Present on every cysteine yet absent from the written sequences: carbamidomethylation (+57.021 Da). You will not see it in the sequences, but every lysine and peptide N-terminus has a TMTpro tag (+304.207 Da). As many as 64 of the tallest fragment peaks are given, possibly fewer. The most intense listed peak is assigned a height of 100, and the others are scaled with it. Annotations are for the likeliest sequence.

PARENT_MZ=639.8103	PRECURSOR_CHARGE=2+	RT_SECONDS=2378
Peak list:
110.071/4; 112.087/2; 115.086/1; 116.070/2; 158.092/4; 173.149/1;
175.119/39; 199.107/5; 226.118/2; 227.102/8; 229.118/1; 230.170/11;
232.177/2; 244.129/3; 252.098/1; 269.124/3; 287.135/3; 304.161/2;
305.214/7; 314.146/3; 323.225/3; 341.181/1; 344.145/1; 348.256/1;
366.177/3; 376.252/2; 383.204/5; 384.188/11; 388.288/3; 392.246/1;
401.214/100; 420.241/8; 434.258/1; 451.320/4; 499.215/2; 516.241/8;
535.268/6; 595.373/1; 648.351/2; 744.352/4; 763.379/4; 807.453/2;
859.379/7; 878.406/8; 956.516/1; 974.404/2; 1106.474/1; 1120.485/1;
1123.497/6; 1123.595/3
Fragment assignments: imm. R-17 at 112.087, y1-17 at 158.092, y1 at 175.119, int PE-28 at 199.107, int PE at 227.102, int DL at 229.118, y2-17 at 287.135, y2 at 304.161, whole tag at 305.214, int DLD at 344.145, y3-18 at 383.204, y3-17 at 384.188, a1 at 392.246, y3 at 401.214, b1 at 420.241, y4-17 at 499.215, y4 at 516.241, b2 at 535.268, b3 at 648.351, y6 at 744.352, b4 at 763.379, y7 at 859.379, b5 at 878.406
Possible sequences:
- N[Deamidated]DLDDPER: high
Mods: deamidation on N1
Monoisotopic mass: 1277.6060 Da
Share of listed intensity explained: 78%
Cleavages seen: 7 of 7
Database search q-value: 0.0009
Observed mass: 1277.606 Da
Stretches of unproven order: none

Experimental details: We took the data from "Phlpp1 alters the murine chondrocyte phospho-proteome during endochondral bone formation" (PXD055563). Derived from Mus musculus. Sample conditions: material: chondrocytes; extract: total protein (unenriched); fraction: 08. Proteolysis: trypsin. The data come from Orbitrap Fusion Lumos.